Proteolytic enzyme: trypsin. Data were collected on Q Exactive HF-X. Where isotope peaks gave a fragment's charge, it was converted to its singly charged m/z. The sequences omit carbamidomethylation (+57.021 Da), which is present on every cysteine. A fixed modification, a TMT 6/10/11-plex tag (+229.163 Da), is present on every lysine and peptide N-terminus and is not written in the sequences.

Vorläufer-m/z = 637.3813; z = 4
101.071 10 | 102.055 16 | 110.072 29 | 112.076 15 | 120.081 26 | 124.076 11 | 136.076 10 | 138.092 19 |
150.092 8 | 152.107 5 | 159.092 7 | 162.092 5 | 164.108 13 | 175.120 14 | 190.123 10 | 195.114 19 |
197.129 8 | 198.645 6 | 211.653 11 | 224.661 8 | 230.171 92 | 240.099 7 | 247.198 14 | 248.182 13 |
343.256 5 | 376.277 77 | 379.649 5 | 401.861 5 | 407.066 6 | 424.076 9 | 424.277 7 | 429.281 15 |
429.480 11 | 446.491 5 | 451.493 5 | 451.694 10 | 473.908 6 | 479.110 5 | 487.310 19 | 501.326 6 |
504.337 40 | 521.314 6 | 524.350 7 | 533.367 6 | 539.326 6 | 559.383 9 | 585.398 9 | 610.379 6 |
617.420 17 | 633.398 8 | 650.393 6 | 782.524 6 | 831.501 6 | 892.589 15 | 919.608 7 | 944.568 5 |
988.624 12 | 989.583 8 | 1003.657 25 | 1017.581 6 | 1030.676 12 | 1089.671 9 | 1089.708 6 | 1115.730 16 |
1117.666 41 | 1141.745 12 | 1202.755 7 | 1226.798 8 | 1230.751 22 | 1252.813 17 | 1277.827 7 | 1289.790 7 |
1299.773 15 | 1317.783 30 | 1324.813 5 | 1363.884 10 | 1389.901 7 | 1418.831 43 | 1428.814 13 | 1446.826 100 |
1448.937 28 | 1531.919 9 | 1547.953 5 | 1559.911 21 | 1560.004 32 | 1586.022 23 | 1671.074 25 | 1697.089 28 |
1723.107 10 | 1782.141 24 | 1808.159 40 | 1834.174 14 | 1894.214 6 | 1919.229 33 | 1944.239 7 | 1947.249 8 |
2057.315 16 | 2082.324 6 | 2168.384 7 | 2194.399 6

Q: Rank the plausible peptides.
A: SISNKELSELIEQLQK [99%]

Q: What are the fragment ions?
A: 101.07 is immonium Q, 102.06 is immonium E, 230.17 is intact tag, 376.28 is y1, 487.31 is y2-NH3, 504.34 is y2, 617.42 is y3, 650.39 is b8-H2O²⁺, 988.62 is b5, 1089.67 is a6, 1117.67 is b6, 1202.76 is a7, 1230.75 is b7, 1289.79 is a8, 1299.77 is b8-H2O, 1317.78 is b8, 1418.83 is a9, 1428.81 is b9-H2O, 1446.83 is b9, 1531.92 is a10, 1559.91 is b10